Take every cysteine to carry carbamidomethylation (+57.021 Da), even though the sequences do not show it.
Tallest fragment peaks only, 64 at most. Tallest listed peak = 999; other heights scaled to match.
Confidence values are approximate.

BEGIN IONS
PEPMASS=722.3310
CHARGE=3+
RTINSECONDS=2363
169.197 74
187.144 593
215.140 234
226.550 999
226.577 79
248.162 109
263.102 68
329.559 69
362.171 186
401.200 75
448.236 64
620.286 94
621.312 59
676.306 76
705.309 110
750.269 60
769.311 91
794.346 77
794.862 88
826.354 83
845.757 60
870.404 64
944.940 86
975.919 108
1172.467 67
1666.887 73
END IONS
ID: TLADINEGFGDM(+15.99)HKGDCIR
Reliability: 0.90
Alternative assignments: none
Formula: C89H141N27O32S2
Monoisotopic mass: 2163.9677 Da
Error: +1.6 ppm
Share of listed intensity explained: 35%
Bonds covered: 6 of 18
Neutral mass: 2163.971 Da
Peak labels:
m/z 187.14: a2+
m/z 215.14: b2+
m/z 975.92: y17++
m/z 620.29: y5+
m/z 826.35: y14++
m/z 676.31: y11++
m/z 401.20: b4+
m/z 448.24: y3+

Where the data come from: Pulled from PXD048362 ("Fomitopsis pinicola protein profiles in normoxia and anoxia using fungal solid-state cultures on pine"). Species sampled: Fomitopsis pinicola. Proteins were digested with trypsin. Spectra from Orbitrap Exploris 480.